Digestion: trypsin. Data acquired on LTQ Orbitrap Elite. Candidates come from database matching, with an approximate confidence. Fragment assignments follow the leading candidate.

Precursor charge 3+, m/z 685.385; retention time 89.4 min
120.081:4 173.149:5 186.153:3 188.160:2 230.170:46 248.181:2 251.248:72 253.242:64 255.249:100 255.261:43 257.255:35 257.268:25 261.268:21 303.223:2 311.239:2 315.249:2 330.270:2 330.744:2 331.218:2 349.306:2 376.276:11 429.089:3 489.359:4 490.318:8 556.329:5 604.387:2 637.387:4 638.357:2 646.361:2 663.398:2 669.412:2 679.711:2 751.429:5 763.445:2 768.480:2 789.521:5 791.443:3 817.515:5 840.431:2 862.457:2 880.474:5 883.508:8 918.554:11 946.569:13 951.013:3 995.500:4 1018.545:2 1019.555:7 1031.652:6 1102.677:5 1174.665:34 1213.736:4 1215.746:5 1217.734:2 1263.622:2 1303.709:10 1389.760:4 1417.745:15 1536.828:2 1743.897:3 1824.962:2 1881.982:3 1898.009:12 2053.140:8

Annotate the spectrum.
120.081 immonium F, 230.170 cleaved tag, 303.223 a1, 331.218 b1, 376.276 y1, 490.318 y2, 637.387 y3, 679.711 prec-NH3+++, 751.429 y4, 789.521 a3, 817.515 b3, 862.457 y10++, 880.474 y5, 946.569 b4, 995.500 y6, 1174.665 b6, 1303.709 b7, 1389.760 a8, 1417.745 b8

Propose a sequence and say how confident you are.
- [TMT6plex]-TK[TMT6plex]EELDENFNK[TMT6plex] [very high, 99%]